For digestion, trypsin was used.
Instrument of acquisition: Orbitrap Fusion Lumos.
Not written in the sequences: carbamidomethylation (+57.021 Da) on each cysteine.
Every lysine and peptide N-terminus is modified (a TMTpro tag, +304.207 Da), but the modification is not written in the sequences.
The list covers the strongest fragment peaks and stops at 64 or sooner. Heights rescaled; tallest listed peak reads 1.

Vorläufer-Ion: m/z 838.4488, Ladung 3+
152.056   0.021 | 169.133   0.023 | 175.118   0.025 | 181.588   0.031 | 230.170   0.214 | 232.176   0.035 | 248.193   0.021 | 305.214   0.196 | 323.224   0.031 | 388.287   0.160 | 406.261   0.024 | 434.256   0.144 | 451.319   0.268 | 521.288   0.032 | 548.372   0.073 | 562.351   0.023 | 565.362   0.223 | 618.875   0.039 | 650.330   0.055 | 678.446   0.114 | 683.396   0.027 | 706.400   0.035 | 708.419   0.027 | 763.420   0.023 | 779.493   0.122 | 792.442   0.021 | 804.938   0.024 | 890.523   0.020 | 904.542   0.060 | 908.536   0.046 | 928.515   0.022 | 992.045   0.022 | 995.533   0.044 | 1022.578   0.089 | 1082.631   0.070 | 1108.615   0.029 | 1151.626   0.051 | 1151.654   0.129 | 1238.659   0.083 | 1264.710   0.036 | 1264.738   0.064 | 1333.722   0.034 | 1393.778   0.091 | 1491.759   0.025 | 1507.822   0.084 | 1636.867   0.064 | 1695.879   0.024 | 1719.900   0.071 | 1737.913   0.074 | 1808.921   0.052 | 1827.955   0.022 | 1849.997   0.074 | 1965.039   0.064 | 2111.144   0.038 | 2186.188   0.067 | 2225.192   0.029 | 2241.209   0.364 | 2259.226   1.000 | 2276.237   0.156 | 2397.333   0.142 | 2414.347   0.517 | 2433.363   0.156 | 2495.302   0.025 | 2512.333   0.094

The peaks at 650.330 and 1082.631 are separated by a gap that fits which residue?
Delta = 432.301; match: lysine (K) with a TMTpro tag (residue mass 432.302).

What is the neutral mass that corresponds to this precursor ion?
2512.325 Da, found by subtracting 1.00728 from the m/z and multiplying the difference by 3.

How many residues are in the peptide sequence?
It has 13 residues.

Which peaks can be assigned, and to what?
cleaved tag: 305.214
a1: 406.261
b1: 434.256
y1: 451.319
b2: 521.288
y2: 565.362
b3: 650.330
y3: 678.446
y4: 779.493
y5-H2O: 890.523
y5: 908.536
y6: 1022.578
b4: 1082.631
y7: 1151.626
b5-H3PO4: 1151.654
y8: 1264.710
b6-H3PO4: 1264.738
y9-H3PO4: 1333.722
b7-H3PO4: 1393.778
b7: 1491.759
b8-H3PO4: 1507.822
b9-H3PO4: 1636.867
b10-H3PO4: 1737.913
b12-H3PO4: 1965.039

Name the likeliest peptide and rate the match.
ESEKS[+79.9663]LENETLNK, confident

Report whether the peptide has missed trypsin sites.
Yes: after K4 (1 in all).

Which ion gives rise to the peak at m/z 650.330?
mz=650.330; ion=b3; description=the first 3 residues (ESE), charge 1+

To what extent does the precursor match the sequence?
Expected m/z 838.4487; deviation +0.1 ppm.

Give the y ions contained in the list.
y1, y2, y3, y4, y5, y6, y7 and y8.